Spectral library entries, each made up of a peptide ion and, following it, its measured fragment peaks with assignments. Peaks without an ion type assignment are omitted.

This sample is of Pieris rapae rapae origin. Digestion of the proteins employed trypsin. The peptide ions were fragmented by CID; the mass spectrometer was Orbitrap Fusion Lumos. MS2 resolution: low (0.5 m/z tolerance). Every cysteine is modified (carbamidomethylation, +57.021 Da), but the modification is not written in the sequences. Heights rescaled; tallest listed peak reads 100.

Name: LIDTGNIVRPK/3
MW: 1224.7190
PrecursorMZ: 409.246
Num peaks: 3
227.2 8 b2 or y2-17
500.4 100 b5 or y9^2
556.9 21 y10^2
P(correct): 90%